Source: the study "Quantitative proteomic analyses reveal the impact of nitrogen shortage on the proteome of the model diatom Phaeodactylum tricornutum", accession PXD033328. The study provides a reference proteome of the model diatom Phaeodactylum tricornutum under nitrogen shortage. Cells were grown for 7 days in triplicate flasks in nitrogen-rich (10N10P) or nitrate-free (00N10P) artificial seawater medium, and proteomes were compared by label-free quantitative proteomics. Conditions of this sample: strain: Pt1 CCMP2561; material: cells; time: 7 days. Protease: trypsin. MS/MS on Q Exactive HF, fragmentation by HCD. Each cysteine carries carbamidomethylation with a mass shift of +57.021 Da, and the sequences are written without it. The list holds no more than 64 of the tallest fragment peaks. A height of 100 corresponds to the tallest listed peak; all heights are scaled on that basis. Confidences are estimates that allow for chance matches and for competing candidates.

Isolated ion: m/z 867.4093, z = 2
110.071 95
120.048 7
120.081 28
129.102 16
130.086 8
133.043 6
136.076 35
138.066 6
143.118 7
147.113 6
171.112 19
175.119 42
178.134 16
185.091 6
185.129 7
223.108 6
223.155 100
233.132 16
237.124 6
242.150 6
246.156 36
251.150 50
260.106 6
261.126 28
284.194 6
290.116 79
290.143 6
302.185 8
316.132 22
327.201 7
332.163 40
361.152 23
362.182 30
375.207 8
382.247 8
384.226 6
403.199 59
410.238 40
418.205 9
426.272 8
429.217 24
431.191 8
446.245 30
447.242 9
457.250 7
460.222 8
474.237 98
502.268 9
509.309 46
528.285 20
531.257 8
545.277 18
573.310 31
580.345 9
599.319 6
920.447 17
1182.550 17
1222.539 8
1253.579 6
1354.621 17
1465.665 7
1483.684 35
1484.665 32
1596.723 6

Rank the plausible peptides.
{"HIETAFDNAVAQFDR": "90%"}

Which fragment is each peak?
223.155  a2
110.071  Imm-H
251.150  b2
175.119  y1
1483.684  y13
362.182  b3-18
120.081  Imm-F
920.447  y8
1354.621  y12
1182.550  y10
1465.665  y13-18
1253.579  y11
242.150  int(AVA)
290.143  y2

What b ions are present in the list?
b2.

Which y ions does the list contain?
y1, y2, y8, y10, y11, y12 and y13.

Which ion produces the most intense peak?
mz=223.155; ion=a2; description=the first 2 residues (HI), charge 1+, minus CO